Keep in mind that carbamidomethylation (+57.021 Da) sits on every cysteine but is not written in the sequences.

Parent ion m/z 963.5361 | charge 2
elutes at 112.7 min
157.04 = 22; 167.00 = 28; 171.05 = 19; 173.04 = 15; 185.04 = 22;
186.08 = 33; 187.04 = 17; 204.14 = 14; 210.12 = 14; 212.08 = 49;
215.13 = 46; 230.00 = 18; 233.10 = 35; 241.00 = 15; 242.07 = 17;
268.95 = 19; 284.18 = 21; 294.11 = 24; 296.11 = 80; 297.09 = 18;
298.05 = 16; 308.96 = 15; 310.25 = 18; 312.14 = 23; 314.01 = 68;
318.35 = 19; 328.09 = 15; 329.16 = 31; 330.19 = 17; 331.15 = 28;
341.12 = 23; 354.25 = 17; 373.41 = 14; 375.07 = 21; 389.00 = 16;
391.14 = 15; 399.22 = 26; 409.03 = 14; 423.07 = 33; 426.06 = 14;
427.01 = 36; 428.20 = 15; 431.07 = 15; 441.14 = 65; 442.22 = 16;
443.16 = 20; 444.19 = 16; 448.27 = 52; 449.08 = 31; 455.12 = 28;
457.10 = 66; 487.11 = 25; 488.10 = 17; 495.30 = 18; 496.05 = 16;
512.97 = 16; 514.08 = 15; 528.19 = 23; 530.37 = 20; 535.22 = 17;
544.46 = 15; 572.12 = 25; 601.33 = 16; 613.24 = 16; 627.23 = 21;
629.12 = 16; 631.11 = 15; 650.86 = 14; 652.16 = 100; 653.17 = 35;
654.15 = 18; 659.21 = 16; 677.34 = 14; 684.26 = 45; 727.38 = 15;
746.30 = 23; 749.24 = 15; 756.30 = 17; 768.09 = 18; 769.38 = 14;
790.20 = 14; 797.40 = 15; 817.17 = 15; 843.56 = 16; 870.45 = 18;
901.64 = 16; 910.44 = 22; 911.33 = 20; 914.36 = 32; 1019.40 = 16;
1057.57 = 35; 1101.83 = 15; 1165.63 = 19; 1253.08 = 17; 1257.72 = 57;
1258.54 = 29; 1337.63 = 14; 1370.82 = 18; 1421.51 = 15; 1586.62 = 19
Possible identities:
1. ELPSEISIFLLGVAYFK, confident
PTMs: none | Formula: C94H144N18O25 | Theoretical neutral mass: 1925.0550 Da | Matched intensity: 22% | Measured neutral mass: 1925.058 Da | Residues whose order the peaks leave open: E1-P3, F16-K17
Annotation: 215.13 a2, 294.11 y2, 312.14 a3, 399.22 a4, 409.03 b4-H2O, 427.01 b4, 457.10 y3, 528.19 y4, 627.23 y5, 684.26 y6, 756.30 b7, 797.40 y7, 910.44 y8, 1057.57 y9, 1257.72 y11, 1258.54 y11 isotope, 1370.82 y12, 1586.62 y14

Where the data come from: Digest: trypsin. Fragmented using HCD. Fragment tolerance: 0.5 m/z.